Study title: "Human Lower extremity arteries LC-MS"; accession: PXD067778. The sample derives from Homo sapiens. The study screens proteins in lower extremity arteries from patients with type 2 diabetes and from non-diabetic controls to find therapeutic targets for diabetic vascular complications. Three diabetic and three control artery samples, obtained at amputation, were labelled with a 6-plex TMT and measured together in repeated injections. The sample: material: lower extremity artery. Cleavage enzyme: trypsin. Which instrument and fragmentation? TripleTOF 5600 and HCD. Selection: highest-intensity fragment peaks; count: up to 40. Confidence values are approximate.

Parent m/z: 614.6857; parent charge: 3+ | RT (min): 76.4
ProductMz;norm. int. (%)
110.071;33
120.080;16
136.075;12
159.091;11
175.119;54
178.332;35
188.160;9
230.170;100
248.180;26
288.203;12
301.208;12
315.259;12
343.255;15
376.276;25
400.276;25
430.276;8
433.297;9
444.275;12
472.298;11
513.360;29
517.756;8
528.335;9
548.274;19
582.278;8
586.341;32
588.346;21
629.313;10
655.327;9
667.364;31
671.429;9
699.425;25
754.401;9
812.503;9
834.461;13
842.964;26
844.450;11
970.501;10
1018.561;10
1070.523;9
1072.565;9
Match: [TMT6plex]-LENLLLLDLQHNR with a sodium ion in place of a proton (+21.982 Da); the site is not settled (good, 90%)
Organism: Homo sapiens
Neutral mass: 1841.035 Da
Explained peaks: 175.119 -> y(1) | 667.364 -> y(5) | 343.255 -> b(1) | 472.298 -> b(2) | 586.341 -> b(3) | 699.425 -> b(4) | 812.503 -> b(5) | 834.461 -> b(12)²⁺ | 315.259 -> a(1) | 671.429 -> a(4) | 110.071 -> immonium H | 230.170 -> tag ion